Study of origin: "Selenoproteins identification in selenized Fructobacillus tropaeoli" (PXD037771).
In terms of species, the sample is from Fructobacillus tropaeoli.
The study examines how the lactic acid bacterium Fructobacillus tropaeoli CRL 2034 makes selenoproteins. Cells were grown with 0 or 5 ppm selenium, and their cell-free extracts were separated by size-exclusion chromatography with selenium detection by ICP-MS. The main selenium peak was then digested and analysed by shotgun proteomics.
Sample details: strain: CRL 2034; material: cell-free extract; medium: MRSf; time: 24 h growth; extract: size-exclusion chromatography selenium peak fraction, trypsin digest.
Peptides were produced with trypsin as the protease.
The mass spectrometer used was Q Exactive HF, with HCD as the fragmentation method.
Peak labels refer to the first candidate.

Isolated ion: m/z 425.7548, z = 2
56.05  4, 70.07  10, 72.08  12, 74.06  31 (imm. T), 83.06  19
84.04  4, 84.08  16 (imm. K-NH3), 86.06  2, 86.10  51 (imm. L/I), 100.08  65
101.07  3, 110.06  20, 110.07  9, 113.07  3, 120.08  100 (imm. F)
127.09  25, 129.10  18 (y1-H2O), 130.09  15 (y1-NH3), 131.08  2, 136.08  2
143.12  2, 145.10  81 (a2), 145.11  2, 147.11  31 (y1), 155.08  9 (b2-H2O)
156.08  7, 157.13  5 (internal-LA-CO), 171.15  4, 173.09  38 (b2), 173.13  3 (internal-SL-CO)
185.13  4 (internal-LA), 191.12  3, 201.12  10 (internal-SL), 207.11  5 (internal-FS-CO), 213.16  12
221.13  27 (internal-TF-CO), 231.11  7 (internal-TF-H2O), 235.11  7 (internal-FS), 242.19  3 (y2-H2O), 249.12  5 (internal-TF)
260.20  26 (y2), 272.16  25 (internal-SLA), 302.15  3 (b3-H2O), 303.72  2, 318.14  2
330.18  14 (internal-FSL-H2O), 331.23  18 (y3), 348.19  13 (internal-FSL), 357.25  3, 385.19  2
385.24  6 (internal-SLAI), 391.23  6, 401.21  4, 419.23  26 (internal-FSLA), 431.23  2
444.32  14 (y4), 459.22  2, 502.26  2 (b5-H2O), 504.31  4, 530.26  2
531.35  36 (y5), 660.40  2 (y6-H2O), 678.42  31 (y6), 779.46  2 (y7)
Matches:
1. ATFSLAIK, probability 99%
PTMs: none
Formula: C40H67N9O11
Error: -1.1 ppm
Cleavages seen: 7 of 7
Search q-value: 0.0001
Precursor neutral mass: 849.495 Da